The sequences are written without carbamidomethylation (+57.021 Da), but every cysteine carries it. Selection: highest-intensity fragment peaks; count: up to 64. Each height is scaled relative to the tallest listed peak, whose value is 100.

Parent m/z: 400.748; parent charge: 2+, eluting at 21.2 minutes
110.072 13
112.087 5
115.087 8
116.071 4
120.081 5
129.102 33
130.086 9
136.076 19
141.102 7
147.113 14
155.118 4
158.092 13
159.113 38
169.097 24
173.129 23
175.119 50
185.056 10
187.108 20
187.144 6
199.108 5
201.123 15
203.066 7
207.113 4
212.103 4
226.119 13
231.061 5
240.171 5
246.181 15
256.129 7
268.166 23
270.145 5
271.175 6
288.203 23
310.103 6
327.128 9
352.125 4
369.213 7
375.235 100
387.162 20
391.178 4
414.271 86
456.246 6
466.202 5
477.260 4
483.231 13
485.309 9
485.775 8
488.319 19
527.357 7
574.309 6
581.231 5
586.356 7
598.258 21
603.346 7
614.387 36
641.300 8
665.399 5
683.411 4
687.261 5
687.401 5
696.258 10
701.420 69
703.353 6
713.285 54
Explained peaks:
* 129.102 = y1-H2O
* 130.086 = y1-NH3
* 147.113 = y1
* 159.113 = a2
* 169.097 = b2-H2O
* 187.108 = b2
* 246.181 = y2
* 256.129 = b3-H2O
* 268.166 = int(PAV)
* 369.213 = b4-H2O
* 414.271 = y4
* 527.357 = y5
* 614.387 = y6
* 683.411 = y7-H2O
* 701.420 = y7
Possible identities:
  VSSLPAVK [firm, 99%]
Mods: none
Monoisotopic mass: 799.4804 Da
Explained intensity: 39%
Cleavages seen: 6 of 7
Precursor neutral mass: 799.481 Da
Order not fixed by the main ion series: P5-A6
Likely co-fragmented peptide: DDRPNDLSLR, charge 3, m/z 400.87; its peaks: y1 175.119, b2 231.061, y2 288.203, y3 375.235, b3 387.162, y4 488.319, b5 598.258, y5 603.346, b6 713.285

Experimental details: Protein digestion was performed with trypsin. Analysis was carried out on Q Exactive HF-X.